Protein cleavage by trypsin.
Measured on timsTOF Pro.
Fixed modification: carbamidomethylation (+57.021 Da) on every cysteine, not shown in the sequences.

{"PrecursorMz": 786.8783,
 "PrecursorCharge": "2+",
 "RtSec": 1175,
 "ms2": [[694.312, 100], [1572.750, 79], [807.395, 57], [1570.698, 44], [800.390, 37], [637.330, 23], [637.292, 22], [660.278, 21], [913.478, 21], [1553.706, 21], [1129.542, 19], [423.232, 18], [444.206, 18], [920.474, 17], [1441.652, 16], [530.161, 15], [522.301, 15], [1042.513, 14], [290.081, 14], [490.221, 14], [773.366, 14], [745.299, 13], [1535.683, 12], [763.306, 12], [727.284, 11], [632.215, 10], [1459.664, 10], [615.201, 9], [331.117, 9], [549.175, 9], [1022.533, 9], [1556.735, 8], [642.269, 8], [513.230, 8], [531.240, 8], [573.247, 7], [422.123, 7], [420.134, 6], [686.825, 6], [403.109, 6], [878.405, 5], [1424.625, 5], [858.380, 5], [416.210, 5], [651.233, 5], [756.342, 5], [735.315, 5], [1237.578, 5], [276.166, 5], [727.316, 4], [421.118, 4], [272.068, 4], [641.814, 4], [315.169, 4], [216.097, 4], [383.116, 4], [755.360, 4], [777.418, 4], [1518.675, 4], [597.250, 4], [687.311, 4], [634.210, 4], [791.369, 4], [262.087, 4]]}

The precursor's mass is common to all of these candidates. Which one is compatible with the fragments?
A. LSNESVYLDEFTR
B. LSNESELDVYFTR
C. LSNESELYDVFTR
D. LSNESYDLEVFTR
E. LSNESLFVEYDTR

The answer is C.

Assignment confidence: 0.99
Marked peaks: 1572.750 is prec, 800.390 is y6, 637.330 is y5, 660.278 is b6, 913.478 is y7, 1129.542 is y9, 423.232 is y3, 444.206 is b4, 1441.652 is y12-H2O, 522.301 is y4, 1042.513 is y8, 773.366 is b7, 1459.664 is y12, 642.269 is b6-H2O, 513.230 is b5-H2O, 531.240 is b5, 686.825 is y11 2+, 416.210 is a4, 756.342 is b7-NH3, 276.166 is y2, 315.169 is b3, 755.360 is b7-H2O